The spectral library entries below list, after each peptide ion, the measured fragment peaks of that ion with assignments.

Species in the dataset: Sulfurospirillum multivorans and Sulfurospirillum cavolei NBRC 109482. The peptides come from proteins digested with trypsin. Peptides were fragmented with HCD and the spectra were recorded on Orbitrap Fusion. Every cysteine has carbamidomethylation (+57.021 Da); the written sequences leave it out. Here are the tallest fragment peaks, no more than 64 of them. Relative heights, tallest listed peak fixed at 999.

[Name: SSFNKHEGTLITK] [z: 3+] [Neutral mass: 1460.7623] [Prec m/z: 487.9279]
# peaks
MZ:103.054 rel:65
MZ:120.081 rel:186 ann:immonium F
MZ:129.066 rel:304
MZ:129.102 rel:999 ann:y(1)-H2O
MZ:130.086 rel:417 ann:y(1)-NH3
MZ:147.077 rel:713 ann:a(2)
MZ:147.113 rel:641 ann:y(1)
MZ:175.071 rel:435 ann:b(2)
MZ:175.119 rel:127
MZ:187.144 rel:60 ann:internal-TL-CO
MZ:201.123 rel:72
MZ:207.113 rel:235 ann:internal-SF-CO
MZ:215.139 rel:86 ann:internal-TL
MZ:217.097 rel:93 ann:internal-SF-H2O
MZ:226.119 rel:116
MZ:230.150 rel:189 ann:y(2)-H2O
MZ:231.124 rel:131
MZ:235.108 rel:66 ann:internal-SF
MZ:243.145 rel:106 ann:internal-NK
MZ:244.166 rel:124
MZ:245.092 rel:63
MZ:248.161 rel:735 ann:y(2)
MZ:254.150 rel:84
MZ:262.119 rel:147 ann:internal-FN
MZ:304.129 rel:105 ann:b(3)-H2O
MZ:361.245 rel:177 ann:y(3)
MZ:415.694 rel:58 ann:b(7)^2
MZ:429.907 rel:106 ann:y(11)^3
MZ:449.754 rel:190 ann:y(8)^2
MZ:458.918 rel:233 ann:y(12)^3
MZ:464.239 rel:60
MZ:474.329 rel:73 ann:y(4)
MZ:480.760 rel:63
MZ:481.925 rel:87 ann:prec-H2O^3
MZ:485.723 rel:128 ann:b(9)-H2O^2
MZ:494.728 rel:114 ann:b(9)^2
MZ:509.263 rel:115
MZ:513.801 rel:108 ann:y(9)^2
MZ:528.267 rel:67
MZ:537.273 rel:178
MZ:542.265 rel:122 ann:b(10)-H2O^2
MZ:551.270 rel:176 ann:b(10)^2
MZ:558.804 rel:81
MZ:562.310 rel:62 ann:y(10)-NH3^2
MZ:570.823 rel:280 ann:y(10)^2
MZ:593.815 rel:59
MZ:596.295 rel:72
MZ:632.399 rel:302 ann:y(6)
MZ:635.846 rel:89 ann:y(11)-NH3^2
MZ:644.357 rel:473 ann:y(11)^2
MZ:651.347 rel:74
MZ:676.364 rel:88
MZ:683.327 rel:133 ann:b(6)-H2O
MZ:687.873 rel:259 ann:y(12)^2
MZ:715.400 rel:160
MZ:743.432 rel:57 ann:y(7)-H2O
MZ:761.442 rel:309 ann:y(7)
MZ:829.443 rel:107
MZ:876.481 rel:74
MZ:898.501 rel:342 ann:y(8)
MZ:927.470 rel:65
MZ:960.512 rel:56
MZ:1040.554 rel:63
MZ:1101.535 rel:56 ann:b(10)
$$$$
Confidence in the match: almost certain

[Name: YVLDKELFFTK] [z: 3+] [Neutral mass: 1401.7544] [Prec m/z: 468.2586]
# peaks
MZ:120.081 rel:64 ann:immonium F
MZ:129.102 rel:271 ann:y(1)-H2O
MZ:130.086 rel:74 ann:y(1)-NH3
MZ:136.076 rel:999 ann:immonium Y
MZ:147.044 rel:31
MZ:147.113 rel:130 ann:y(1)
MZ:173.452 rel:25
MZ:175.119 rel:12
MZ:183.113 rel:22
MZ:185.165 rel:68 ann:internal-VL-CO
MZ:190.123 rel:21
MZ:201.124 rel:41 ann:internal-LD-CO
MZ:209.092 rel:14
MZ:213.160 rel:22 ann:internal-VL
MZ:226.119 rel:60
MZ:229.118 rel:32 ann:internal-LD
MZ:230.150 rel:40 ann:y(2)-H2O
MZ:235.144 rel:570 ann:a(2)
MZ:240.134 rel:13
MZ:243.134 rel:17 ann:internal-EL
MZ:244.129 rel:58 ann:internal-DK
MZ:248.161 rel:158 ann:y(2)
MZ:249.123 rel:12 ann:internal-FT
MZ:261.160 rel:16 ann:internal-LF
MZ:263.139 rel:87 ann:b(2)
MZ:267.149 rel:16 ann:internal-FF-CO
MZ:294.181 rel:13
MZ:295.144 rel:15 ann:internal-FF
MZ:339.203 rel:16
MZ:355.161 rel:14 ann:internal-DKE-H2O
MZ:357.213 rel:22 ann:internal-LDK
MZ:373.172 rel:21 ann:internal-DKE
MZ:377.218 rel:15 ann:y(3)-H2O
MZ:390.203 rel:25 ann:internal-ELF
MZ:395.229 rel:121 ann:y(3)
MZ:448.250 rel:33 ann:y(7)-NH3^2
MZ:456.764 rel:110 ann:y(7)^2
MZ:473.284 rel:16
MZ:486.256 rel:61 ann:internal-LDKE
MZ:505.272 rel:23 ann:y(8)-H2O^2
MZ:514.277 rel:96 ann:y(8)^2
MZ:518.298 rel:12 ann:internal-KELF
MZ:529.219 rel:14
MZ:542.298 rel:127 ann:y(4)
MZ:561.814 rel:29 ann:y(9)-H2O^2
MZ:570.819 rel:147 ann:y(9)^2
MZ:599.341 rel:24
MZ:620.354 rel:59 ann:y(10)^2
MZ:633.326 rel:21
MZ:642.304 rel:16
MZ:655.383 rel:136 ann:y(5)
MZ:665.367 rel:18
MZ:669.333 rel:12
MZ:746.410 rel:29
MZ:748.388 rel:15 ann:b(6)
MZ:766.415 rel:42 ann:y(6)-H2O
MZ:780.394 rel:23
MZ:784.425 rel:188 ann:y(6)
MZ:845.479 rel:12
MZ:893.478 rel:21
MZ:912.521 rel:86 ann:y(7)
MZ:1009.537 rel:17 ann:y(8)-H2O
MZ:1027.547 rel:128 ann:y(8)
MZ:1140.631 rel:12 ann:y(9)
$$$$
Confidence in the match: almost certain

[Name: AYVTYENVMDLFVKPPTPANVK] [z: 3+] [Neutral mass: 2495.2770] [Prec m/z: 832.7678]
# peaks
MZ:120.081 rel:134 ann:immonium F
MZ:129.102 rel:268 ann:y(1)-H2O
MZ:130.086 rel:80 ann:y(1)-NH3
MZ:136.076 rel:516 ann:immonium Y
MZ:147.113 rel:204 ann:y(1)
MZ:157.134 rel:151
MZ:173.128 rel:107 ann:internal-VT-CO
MZ:173.450 rel:77
MZ:173.455 rel:117
MZ:183.149 rel:261
MZ:185.129 rel:238
MZ:201.123 rel:194 ann:internal-VT
MZ:203.103 rel:78
MZ:207.113 rel:722 ann:a(2)
MZ:211.144 rel:314
MZ:218.150 rel:85
MZ:231.098 rel:185
MZ:235.108 rel:868 ann:b(2)
MZ:237.123 rel:108 ann:internal-TY-CO
MZ:260.197 rel:108
MZ:265.118 rel:89 ann:internal-TY
MZ:268.166 rel:75
MZ:286.176 rel:126
MZ:334.176 rel:174 ann:b(3)
MZ:346.176 rel:77
MZ:397.208 rel:107
MZ:412.237 rel:71 ann:y(8)^2
MZ:417.213 rel:95 ann:b(4)-H2O
MZ:435.224 rel:109 ann:b(4)
MZ:462.275 rel:99
MZ:466.266 rel:133
MZ:528.314 rel:168 ann:y(5)
MZ:595.309 rel:166
MZ:599.304 rel:72
MZ:607.273 rel:86
MZ:708.393 rel:244
MZ:726.415 rel:78 ann:y(7)
MZ:731.893 rel:108
MZ:747.409 rel:86
MZ:767.413 rel:76
MZ:775.880 rel:347
MZ:776.380 rel:422
MZ:778.930 rel:104 ann:y(14)^2
MZ:821.478 rel:100
MZ:823.468 rel:999 ann:y(8)
MZ:823.955 rel:72
MZ:885.485 rel:149 ann:y(16)^2
MZ:935.521 rel:402
MZ:950.007 rel:167 ann:y(17)^2
MZ:951.563 rel:282 ann:y(9)
MZ:1009.506 rel:83
MZ:1031.538 rel:179 ann:y(18)^2
MZ:1048.605 rel:257
MZ:1050.631 rel:162 ann:y(10)
MZ:1082.062 rel:235 ann:y(19)^2
MZ:1106.695 rel:128
MZ:1149.652 rel:304
MZ:1197.701 rel:146 ann:y(11)
MZ:1250.701 rel:336
MZ:1340.614 rel:184
MZ:1379.742 rel:122
MZ:1425.813 rel:74 ann:y(13)
MZ:1453.701 rel:80
MZ:1480.791 rel:90
$$$$
Confidence in the match: almost certain

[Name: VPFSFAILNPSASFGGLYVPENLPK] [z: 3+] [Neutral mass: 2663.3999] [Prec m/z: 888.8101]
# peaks
MZ:120.081 rel:384 ann:immonium F
MZ:129.102 rel:61 ann:y(1)-H2O
MZ:136.076 rel:108 ann:immonium Y
MZ:147.113 rel:55 ann:y(1)
MZ:167.082 rel:91 ann:internal-PS-H2O
MZ:173.450 rel:41
MZ:185.092 rel:46 ann:internal-PS
MZ:187.144 rel:139
MZ:200.103 rel:43
MZ:207.113 rel:53
MZ:215.139 rel:109
MZ:218.150 rel:43
MZ:228.134 rel:88 ann:internal-LN
MZ:238.119 rel:93 ann:internal-PSA-H2O
MZ:244.166 rel:199 ann:y(2)
MZ:256.129 rel:42 ann:internal-PSA
MZ:262.119 rel:58 ann:internal-FGG
MZ:281.125 rel:41
MZ:325.151 rel:174
MZ:328.223 rel:49
MZ:341.145 rel:153 ann:internal-PEN
MZ:343.161 rel:54 ann:internal-PSAS
MZ:357.250 rel:47 ann:y(3)
MZ:426.235 rel:89
MZ:454.230 rel:225 ann:internal-PENL
MZ:471.293 rel:83 ann:y(4)
MZ:495.277 rel:43
MZ:547.252 rel:55 ann:internal-PSASFG
MZ:550.267 rel:80 ann:internal-PFSFA
MZ:553.299 rel:72
MZ:569.801 rel:68
MZ:578.316 rel:97
MZ:587.320 rel:44
MZ:604.273 rel:104
MZ:613.833 rel:101
MZ:648.838 rel:39
MZ:649.336 rel:156 ann:b(6)
MZ:657.349 rel:70
MZ:663.351 rel:133 ann:internal-PFSFAI
MZ:666.354 rel:47
MZ:680.362 rel:53 ann:y(6)-NH3
MZ:697.389 rel:999 ann:y(6)
MZ:716.363 rel:69
MZ:717.360 rel:75
MZ:762.420 rel:251 ann:b(7)
MZ:768.399 rel:45
MZ:776.436 rel:97
MZ:796.458 rel:344 ann:y(7)
MZ:875.504 rel:260 ann:b(8)
MZ:890.478 rel:64
MZ:943.492 rel:42 ann:y(18)-NH3^2
MZ:959.521 rel:508 ann:y(8)
MZ:972.521 rel:69 ann:b(9)-NH3
MZ:989.547 rel:472 ann:b(9)
MZ:1072.605 rel:80 ann:y(9)
MZ:1129.627 rel:140 ann:y(10)
MZ:1136.564 rel:55
MZ:1186.648 rel:310 ann:y(11)
MZ:1193.109 rel:46
MZ:1244.670 rel:47 ann:b(12)
MZ:1313.691 rel:95 ann:b(13)-H2O
MZ:1333.717 rel:55 ann:y(12)
MZ:1415.703 rel:60
MZ:1420.749 rel:54 ann:y(13)
$$$$
Confidence in the match: almost certain